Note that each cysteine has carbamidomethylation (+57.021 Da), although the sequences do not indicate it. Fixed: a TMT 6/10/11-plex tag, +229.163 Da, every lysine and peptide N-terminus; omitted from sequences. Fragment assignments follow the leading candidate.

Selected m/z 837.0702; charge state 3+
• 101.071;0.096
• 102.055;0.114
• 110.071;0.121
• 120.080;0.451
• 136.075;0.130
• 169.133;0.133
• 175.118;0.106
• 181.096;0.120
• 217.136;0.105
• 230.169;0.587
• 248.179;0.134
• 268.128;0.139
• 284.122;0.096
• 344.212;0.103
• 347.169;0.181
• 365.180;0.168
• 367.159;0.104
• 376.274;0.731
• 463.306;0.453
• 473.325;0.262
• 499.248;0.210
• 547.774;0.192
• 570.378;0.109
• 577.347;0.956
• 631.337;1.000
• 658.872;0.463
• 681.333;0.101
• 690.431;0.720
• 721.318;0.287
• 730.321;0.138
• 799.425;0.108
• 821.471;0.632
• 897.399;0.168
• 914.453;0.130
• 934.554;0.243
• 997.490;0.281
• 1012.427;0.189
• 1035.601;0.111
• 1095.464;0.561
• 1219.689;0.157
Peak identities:
imm(F): 120.080
whole tag: 230.169
int PAD: 284.122
b1: 344.212
y1: 376.274
y2: 463.306
y3: 577.347
b4-H3PO4: 631.337
y10++: 658.872
y4: 690.431
b6-H3PO4: 799.425
y5: 821.471
b6: 897.399
b7-H3PO4: 914.453
y6: 934.554
b7: 1012.427
y7: 1035.601
b8-H3PO4: 1095.464
y9: 1219.689
Interpretation: NFGT[Phospho]PADT[Phospho]PPSTLMINSK (99%)
Modified residues: phosphorylation on T4 and phosphorylation on T8; Formula: C98[13C]8H173N23[15N]2O38P2S; Calculated mass: 2508.1778 Da; Bonds covered: 12 of 17; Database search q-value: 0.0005; From protein: Serine/threonine-protein kinase SMG1 (smg1, C5J7W8); Precursor neutral mass: 2508.189 Da

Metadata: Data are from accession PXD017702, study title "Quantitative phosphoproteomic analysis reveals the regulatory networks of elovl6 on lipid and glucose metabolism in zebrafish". Taxonomy: Danio rerio. Sample details: material: liver; extract: IMAC phosphopeptide enrichment; tmt mix: wild type and elovl6 knockout livers. Protease: trypsin. Note that the data were acquired on Q Exactive Plus with HCD fragmentation.